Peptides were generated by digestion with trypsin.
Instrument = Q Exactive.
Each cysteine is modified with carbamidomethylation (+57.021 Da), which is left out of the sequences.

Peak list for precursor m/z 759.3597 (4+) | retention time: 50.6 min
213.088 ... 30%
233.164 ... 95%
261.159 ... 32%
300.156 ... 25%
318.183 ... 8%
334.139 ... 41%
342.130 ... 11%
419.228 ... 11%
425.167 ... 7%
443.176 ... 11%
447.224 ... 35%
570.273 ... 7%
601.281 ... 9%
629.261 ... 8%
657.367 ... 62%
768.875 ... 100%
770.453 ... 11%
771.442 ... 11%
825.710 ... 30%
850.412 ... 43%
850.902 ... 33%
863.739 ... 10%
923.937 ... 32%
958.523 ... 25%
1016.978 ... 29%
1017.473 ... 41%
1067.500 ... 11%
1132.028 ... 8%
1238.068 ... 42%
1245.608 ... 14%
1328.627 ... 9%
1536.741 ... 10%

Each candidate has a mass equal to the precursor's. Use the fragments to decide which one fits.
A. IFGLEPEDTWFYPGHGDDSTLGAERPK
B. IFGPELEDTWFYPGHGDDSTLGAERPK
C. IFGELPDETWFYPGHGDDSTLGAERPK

(C)
Matched b and y ions: 14 for A, 12 for B and 16 for C.

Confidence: very strong, 99%
Explained peaks:
ion	m/z
int. PD	213.088
a(2)	233.164
b(2)	261.159
int. GEL	300.156
b(3)	318.183
int. FGE	334.139
int. PDE	342.130
a(4)	419.228
int. PDET	443.176
b(4)	447.224
int. PDETW	629.261
b(6)	657.367
y(15)(2+)	768.875
y(7)	770.453
y(22)(3+)	825.710
y(16)(2+)	850.412
b(16)(2+)	923.937
y(9)	958.523
y(18)(2+)	1016.978
y(18)(2+) isotope	1017.473
y(19)(2+)	1067.500
y(20)(2+)	1132.028
y(22)(2+)	1238.068
y(12)	1245.608
y(15)	1536.741